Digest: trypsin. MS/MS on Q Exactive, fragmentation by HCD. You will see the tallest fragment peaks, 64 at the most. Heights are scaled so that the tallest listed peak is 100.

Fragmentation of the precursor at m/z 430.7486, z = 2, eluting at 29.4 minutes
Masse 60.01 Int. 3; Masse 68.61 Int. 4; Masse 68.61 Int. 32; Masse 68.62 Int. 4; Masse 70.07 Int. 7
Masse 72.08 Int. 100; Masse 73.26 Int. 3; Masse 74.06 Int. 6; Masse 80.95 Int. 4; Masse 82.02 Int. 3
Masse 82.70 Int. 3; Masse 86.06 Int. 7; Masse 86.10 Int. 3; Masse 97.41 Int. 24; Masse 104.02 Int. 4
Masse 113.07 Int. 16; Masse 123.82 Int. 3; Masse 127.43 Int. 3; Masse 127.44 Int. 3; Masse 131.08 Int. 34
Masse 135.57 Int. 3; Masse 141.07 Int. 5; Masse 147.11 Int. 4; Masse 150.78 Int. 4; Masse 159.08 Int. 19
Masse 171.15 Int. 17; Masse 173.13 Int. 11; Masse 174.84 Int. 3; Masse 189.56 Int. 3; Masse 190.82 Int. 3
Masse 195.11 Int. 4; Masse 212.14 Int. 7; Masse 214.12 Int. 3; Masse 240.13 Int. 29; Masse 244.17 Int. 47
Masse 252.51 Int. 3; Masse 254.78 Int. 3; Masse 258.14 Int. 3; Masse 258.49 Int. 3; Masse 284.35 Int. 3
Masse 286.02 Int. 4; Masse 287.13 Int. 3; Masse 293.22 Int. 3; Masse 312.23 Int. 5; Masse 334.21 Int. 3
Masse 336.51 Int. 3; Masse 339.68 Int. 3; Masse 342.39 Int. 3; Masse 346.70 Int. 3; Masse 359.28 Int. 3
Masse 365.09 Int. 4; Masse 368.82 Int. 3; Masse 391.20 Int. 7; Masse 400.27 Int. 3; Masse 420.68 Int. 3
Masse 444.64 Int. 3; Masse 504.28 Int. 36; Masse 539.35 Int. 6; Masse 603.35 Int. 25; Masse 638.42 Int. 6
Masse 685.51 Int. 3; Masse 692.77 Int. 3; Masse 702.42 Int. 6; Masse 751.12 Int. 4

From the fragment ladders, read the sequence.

Charge 2+ and m/z 430.7486 put the neutral mass of the precursor at 859.483 Da.

From a start of water plus a proton (19.018), the y ions read from the C-terminal end:
y1 147.11: +128.09 = K
y2 244.17: +97.06 = P
y3 391.20: +147.03 = M(+15.99)
y4 504.28: +113.08 = L/I
y5 603.35: +99.07 = V
y6 702.42: +99.07 = V
MH+ exceeds the last y ion by 158.07, corresponding to a gap that could be A + S, or G + T

b series, N-terminal residue first, counted from a proton (1.007):
b2 159.08: +158.07 = a gap that could be A + S, or G + T
b3 258.14: +99.06 = V

That gives <158.07>VVLM(+15.99)PK; these steps do not settle the rest. Mass does not tell L from I, so L stands for either.

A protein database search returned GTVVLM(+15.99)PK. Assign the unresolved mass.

158.07: GT, 158.069 by calculation
Peptide mass: 859.484 Da (calculated).

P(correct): 99%
Fragment ions: [(72.08, "immonium V"), (244.17, "y2"), (504.28, "y4"), (131.08, "a2"), (240.13, "b3-H2O"), (603.35, "y5"), (159.08, "b2"), (70.07, "immonium P"), (391.20, "y3"), (638.42, "y6-CH4SO"), (702.42, "y6"), (539.35, "y5-CH4SO"), (74.06, "immonium T"), (141.07, "b2-H2O"), (312.23, "internal-VVL"), (147.11, "y1"), (258.14, "b3"), (86.10, "immonium L/I")]